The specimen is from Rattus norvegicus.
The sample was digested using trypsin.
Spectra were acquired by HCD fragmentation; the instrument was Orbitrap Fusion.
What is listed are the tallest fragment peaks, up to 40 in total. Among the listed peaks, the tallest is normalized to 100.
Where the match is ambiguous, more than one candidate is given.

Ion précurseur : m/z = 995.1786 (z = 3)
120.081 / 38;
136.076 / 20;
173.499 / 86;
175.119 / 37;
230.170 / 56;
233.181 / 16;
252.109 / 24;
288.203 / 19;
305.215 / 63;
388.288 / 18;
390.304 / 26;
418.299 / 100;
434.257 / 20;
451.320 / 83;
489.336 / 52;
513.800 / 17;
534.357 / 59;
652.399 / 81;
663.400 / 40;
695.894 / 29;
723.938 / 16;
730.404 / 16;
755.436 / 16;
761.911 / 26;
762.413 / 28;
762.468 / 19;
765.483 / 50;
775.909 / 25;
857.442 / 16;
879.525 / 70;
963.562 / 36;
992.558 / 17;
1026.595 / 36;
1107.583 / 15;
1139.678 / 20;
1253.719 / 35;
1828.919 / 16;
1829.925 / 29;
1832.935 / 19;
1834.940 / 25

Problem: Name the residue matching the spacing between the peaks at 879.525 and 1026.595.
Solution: Between the peaks lies a gap of 147.070, matching phenylalanine (F), for which the residue mass is 147.068.

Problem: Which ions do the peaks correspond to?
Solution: 451.32: y1 +K[TMTpro] | 418.30: b1 +[TMTpro]-I | 489.34: b2 +A | 652.40: b3 +Y | 765.48: b4 +I | 879.53: b5 +N | 1026.60: b6 +F | 1139.68: b7 +L | 1253.72: b8 +N | 695.89: b9++ +H | 775.91: b10++ +C[Carbamidomethyl] | 857.44: b11++ +Y | 534.36: y2-CH4SO | 663.40: y3-CH4SO | 762.47: y4-CH4SO | 992.56: y6-CH4SO | 1107.58: y7-CH4SO | 390.30: a1 | 252.11: internal NH | 120.08: immonium F | 136.08: immonium Y | 305.22: whole tag

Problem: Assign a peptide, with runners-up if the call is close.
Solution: [TMTpro]-IAYINFLNHC[Carbamidomethyl]YVDTEVEM[Oxidation]K[TMTpro]
Est. probability: 99%

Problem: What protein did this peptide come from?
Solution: Inositol 1,4,5-trisphosphate-gated calcium channel ITPR1 (Itpr1, P29994), residues 1421 to 1439.

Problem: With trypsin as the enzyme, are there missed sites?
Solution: No site was missed.

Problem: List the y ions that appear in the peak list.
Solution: y1.

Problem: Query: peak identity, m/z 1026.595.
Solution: At m/z 1026.595: b6, corresponding to the first 6 residues (IAYINF), charge 1+.